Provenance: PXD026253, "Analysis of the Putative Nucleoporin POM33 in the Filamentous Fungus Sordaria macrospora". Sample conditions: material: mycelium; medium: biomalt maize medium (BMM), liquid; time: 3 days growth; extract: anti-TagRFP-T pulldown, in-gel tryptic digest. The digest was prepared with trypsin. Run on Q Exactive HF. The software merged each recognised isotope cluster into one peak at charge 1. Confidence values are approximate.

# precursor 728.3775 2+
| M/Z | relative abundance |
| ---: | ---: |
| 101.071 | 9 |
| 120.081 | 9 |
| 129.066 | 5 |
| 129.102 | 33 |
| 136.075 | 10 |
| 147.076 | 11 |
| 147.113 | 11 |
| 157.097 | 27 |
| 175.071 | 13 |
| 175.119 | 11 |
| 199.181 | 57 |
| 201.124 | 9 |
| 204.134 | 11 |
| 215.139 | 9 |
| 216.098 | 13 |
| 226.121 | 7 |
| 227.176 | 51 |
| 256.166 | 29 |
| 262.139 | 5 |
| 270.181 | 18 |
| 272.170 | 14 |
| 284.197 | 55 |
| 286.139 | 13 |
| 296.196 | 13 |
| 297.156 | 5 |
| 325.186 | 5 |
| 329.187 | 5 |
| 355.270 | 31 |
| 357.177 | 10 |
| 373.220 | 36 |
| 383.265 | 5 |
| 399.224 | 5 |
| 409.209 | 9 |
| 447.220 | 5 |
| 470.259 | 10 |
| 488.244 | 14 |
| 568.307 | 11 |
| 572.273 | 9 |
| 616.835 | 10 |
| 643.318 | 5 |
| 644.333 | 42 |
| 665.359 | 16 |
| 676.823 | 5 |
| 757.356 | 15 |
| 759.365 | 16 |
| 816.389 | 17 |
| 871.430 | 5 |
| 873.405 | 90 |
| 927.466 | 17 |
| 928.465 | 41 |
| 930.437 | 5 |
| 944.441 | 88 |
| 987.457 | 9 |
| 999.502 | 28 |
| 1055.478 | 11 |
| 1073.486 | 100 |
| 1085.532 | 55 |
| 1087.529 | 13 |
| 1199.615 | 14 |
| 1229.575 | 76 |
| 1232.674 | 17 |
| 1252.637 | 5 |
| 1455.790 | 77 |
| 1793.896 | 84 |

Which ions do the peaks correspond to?
m/z 175.119: y1 +R
m/z 272.170: y2 +P
m/z 373.220: y3 +T
m/z 488.244: y4 +D
m/z 644.333: y6 +GV
m/z 759.365: y7 +D
m/z 816.389: y8 +G
m/z 873.405: y9 +G
m/z 944.441: y10 +A
m/z 1073.486: y11 +E
m/z 1229.575: y13 +GV
m/z 227.176: b2 +LL
m/z 284.197: b3 +G
m/z 383.265: b4 +V
m/z 1055.478: y11-H2O
m/z 199.181: a2
m/z 355.270: a4
m/z 101.071: internal-AG-CO
m/z 129.066: internal-AG
m/z 129.102: internal-GV-CO
m/z 157.097: internal-GV
m/z 270.181: internal-LGV
m/z 286.139: internal-GVE
m/z 357.177: internal-GVEA
m/z 399.224: internal-LGVE

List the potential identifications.
LLGVEAGGDGVDTPR - 99%

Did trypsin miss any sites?
None.

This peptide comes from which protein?
Tryptophan synthase (SMACR_08139, A0A8S8ZDN7), residues 557 to 571.

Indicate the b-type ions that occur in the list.
b2, b3 and b4.

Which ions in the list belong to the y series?
y1, y2, y3, y4, y6, y7, y8, y9, y10, y11 and y13.